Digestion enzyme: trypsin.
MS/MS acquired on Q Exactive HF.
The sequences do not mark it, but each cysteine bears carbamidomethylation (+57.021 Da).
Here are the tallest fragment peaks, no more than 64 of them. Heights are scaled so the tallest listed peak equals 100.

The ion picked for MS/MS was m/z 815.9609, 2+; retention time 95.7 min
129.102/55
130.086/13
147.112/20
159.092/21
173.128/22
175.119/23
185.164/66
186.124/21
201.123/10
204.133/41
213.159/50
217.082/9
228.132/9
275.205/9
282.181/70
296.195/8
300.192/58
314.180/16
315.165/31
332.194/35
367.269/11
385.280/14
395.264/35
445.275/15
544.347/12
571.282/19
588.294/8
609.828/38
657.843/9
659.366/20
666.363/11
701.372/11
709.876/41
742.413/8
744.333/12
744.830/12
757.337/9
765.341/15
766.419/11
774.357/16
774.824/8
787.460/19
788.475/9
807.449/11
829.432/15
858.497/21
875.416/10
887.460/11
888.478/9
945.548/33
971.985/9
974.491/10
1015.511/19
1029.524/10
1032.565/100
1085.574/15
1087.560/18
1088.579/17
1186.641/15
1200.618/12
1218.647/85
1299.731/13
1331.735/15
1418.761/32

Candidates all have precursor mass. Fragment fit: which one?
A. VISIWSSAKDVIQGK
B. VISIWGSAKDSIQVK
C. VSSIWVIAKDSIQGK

Option A, VISIWSSAKDVIQGK.

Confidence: near certain, 99%
Labelled peaks:
- 129.102: y1-H2O+
- 130.086: y1-NH3+
- 147.112: y1+
- 159.092: immonium W
- 173.128: int IS-CO
- 185.164: a2+
- 186.124: y2-H2O+
- 201.123: int IS
- 204.133: y2+
- 213.159: b2+
- 282.181: b3-H2O+
- 300.192: b3+
- 314.180: y3-H2O+
- 315.165: y3-NH3+
- 332.194: y3+
- 395.264: b4-H2O+
- 445.275: y4+
- 544.347: y5+
- 609.828: y11++
- 659.366: y6+
- 666.363: y12++
- 701.372: y13-NH3++
- 709.876: y13++
- 766.419: y14++
- 787.460: y7+
- 807.449: precursor-NH3++
- 858.497: y8+
- 945.548: y9+
- 1032.565: y10+
- 1087.560: b10+
- 1186.641: b11+
- 1200.618: y11-H2O+
- 1218.647: y11+
- 1299.731: b12+
- 1331.735: y12+
- 1418.761: y13+